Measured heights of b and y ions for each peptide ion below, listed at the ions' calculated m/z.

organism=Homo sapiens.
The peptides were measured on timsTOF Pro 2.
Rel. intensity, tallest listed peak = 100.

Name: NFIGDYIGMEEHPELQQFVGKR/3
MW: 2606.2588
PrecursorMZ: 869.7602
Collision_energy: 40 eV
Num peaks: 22
262.119 55 b2
375.203 37 b3
432.224 36 b4
547.251 40 b5
601.338 62 y10++
606.372 42 y5
669.867 41 y11++
710.314 24 b6
734.389 44 y12++
734.431 38 y6
823.398 20 b7
862.489 39 y7
864.430 39 y14++
892.941 39 y15++
949.483 42 y16++
975.573 41 y8
1031.015 42 y17++
1088.528 89 y18++
1117.039 100 y19++
1173.581 28 y20++
1201.669 30 y10
1406.604 24 b12

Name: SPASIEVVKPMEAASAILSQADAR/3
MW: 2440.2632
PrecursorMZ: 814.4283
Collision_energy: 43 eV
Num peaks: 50
246.156 13 y2
256.129 9 b3
324.159 12 y6++
343.161 6 b4
361.183 14 y3
380.701 8 y7++
432.220 4 y4
437.243 8 y8++
456.245 13 b5
456.263 7 b9++
504.790 4 b10++
516.278 7 y10++
551.796 10 y11++
560.279 15 y5
585.288 18 b6
634.831 12 b12++
647.311 100 y6
670.350 6 b13++
684.356 12 b7
705.869 17 b14++
717.356 5 y14++
749.385 7 b15++
760.395 86 y7
765.883 10 y15++
783.425 25 b8
784.903 8 b16++
829.930 8 y16++
841.445 3 b17++
873.479 38 y8
879.464 8 y17++
897.987 11 b18++
911.520 6 b9
928.999 5 y18++
944.516 11 y9
993.520 15 y19++
1031.548 14 y10
1050.062 7 y20++
1093.578 14 y21++
1102.585 7 y11
1129.096 12 y22++
1134.083 7 b23++
1139.613 2 b11
1173.622 4 y12
1268.656 4 b12
1302.665 6 y13
1339.693 5 b13
1410.730 6 b14
1433.705 1 y14
1530.758 4 y15
1568.799 4 b16

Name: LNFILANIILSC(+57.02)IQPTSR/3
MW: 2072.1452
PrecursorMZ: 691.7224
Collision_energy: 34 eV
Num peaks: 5
460.251 53 y4
601.371 100 b5
701.380 48 y12++
701.394 45 y6
899.535 29 b8

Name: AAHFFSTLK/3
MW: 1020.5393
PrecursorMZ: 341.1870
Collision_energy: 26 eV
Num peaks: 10
260.197 37 y2
280.140 67 b3
361.245 100 y3
427.209 57 b4
440.240 99 y7++
448.277 96 y4
574.277 75 b5
595.345 33 y5
742.413 63 y6
875.441 53 b8

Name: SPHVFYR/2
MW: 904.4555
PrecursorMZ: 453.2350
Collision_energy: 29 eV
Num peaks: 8
322.151 49 b3
421.219 31 b4
485.251 55 y3
568.288 51 b5
584.319 77 y4
721.378 100 y5
731.351 55 b6
818.431 23 y6

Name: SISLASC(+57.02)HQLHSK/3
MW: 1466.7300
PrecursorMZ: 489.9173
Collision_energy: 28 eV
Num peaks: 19
201.123 46 b2
288.155 38 b3
371.204 43 y3
375.206 54 y6++
401.239 36 b4
455.222 43 y7++
484.288 51 y4
498.738 57 y8++
534.256 86 y9++
590.798 45 y10++
612.346 40 y5
617.803 58 b11++
634.314 100 y11++
690.856 19 y12++
749.405 36 y6
909.436 27 y7
996.468 28 y8
1067.505 96 y9
1321.632 4 b12

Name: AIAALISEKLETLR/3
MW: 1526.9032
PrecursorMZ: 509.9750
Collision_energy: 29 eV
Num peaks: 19
256.166 36 b3
327.203 39 b4
380.240 70 y6++
389.251 42 y3
440.287 42 b5
488.277 60 y8++
518.293 9 y4
544.819 46 y9++
601.361 98 y10++
631.377 41 y5
636.880 39 y11++
672.398 100 y12++
677.403 38 b13++
759.472 58 y6
888.515 13 y7
975.547 32 y8
1088.631 33 y9
1201.715 4 y10
1240.715 4 b12